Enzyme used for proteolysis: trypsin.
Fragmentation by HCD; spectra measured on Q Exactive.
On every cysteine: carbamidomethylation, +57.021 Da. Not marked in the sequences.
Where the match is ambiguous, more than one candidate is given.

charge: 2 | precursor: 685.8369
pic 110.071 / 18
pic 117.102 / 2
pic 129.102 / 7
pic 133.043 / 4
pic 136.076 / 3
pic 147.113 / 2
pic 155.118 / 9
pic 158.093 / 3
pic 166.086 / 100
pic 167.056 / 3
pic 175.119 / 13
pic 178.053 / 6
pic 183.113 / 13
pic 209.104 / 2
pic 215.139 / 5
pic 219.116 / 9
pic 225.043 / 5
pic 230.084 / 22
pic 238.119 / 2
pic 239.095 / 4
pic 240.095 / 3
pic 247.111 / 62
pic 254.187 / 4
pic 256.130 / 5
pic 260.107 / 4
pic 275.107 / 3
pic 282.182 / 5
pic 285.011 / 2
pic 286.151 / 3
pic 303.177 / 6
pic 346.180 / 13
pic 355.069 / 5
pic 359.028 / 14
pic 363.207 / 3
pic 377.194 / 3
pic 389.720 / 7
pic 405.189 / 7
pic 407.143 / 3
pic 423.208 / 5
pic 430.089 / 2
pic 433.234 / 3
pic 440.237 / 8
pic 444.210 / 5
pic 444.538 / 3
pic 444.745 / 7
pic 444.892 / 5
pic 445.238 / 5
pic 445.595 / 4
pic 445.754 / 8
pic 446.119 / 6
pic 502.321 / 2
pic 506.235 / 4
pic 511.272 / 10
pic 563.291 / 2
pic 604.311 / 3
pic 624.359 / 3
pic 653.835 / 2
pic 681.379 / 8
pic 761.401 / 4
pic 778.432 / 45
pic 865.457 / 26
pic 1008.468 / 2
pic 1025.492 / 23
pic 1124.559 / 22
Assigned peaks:
ion	m/z
y1	175.119
y2	303.177
y3	440.237
y4	511.272
y5	624.359
y6	681.379
y7	778.432
y7^2+	389.720
y8	865.457
y8^2+	433.234
y9	1025.492
y10	1124.559
b2	247.111
b3	346.180
y1-NH3	158.093
y2-NH3	286.151
y3-NH3	423.208
y7-NH3	761.401
y9-NH3	1008.468
b2-CH4SO	183.113
b3-CH4SO	282.182
a2	219.116
parent-CH4SO^2+	653.835
internal AH	209.104
internal VC	260.107
internal M[Oxidation]VC	407.143
H immonium	110.071
C(cam) immonium	133.043
Match: VM[Oxidation]VCSPGLAHQR - almost certain
PTMs: oxidation on M2
Calculated mass: 1369.6595 Da
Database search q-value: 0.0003
Precursor neutral mass: 1369.659 Da
Residues whose order the peaks leave open: V1-M2